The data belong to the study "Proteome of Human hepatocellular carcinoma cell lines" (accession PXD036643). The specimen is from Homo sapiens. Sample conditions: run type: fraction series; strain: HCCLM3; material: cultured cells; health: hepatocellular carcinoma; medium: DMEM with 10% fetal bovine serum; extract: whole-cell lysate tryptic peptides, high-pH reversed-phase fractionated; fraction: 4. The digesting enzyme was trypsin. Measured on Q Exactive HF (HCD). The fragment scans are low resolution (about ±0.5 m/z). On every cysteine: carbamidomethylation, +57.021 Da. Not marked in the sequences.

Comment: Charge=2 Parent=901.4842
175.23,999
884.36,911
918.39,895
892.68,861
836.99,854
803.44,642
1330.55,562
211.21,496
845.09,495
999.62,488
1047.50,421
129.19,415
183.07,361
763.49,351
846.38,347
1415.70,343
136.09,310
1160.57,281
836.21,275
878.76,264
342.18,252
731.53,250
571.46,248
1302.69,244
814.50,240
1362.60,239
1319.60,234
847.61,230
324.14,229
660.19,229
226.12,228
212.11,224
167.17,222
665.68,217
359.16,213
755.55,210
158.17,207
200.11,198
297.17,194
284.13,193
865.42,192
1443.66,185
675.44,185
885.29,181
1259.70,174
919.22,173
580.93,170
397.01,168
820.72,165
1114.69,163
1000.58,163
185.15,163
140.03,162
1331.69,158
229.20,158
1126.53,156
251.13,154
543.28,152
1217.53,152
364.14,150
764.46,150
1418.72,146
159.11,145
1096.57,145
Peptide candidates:
* LPIVNEDDELVAIIAR with a sodium ion in place of a proton (+21.982 Da) (unlocalised) - 0.90
Taxon: Homo sapiens
Neutral mass: 1800.954 Da
Explained peaks: {"y1-NH3+": 158.17, "y1+": 175.23, "a2+": 183.07, "b2+": 211.21, "y2-NH3+": 229.20, "b3+": 324.14, "y3-NH3+": 342.18, "y3+": 359.16, "y5+": 543.28, "y7+": 755.55, "b7+": 803.44, "y15++": 845.09, "prec-H2O++": 892.68, "b8+": 918.39, "b8+ isotope": 919.22, "y9+": 999.62, "y9+ isotope": 1000.58, "b9+": 1047.50, "y10+": 1114.69, "b10+": 1160.57, "b11+": 1259.70, "a12+": 1302.69, "b12+": 1330.55, "b12+ isotope": 1331.69, "b13+": 1443.66}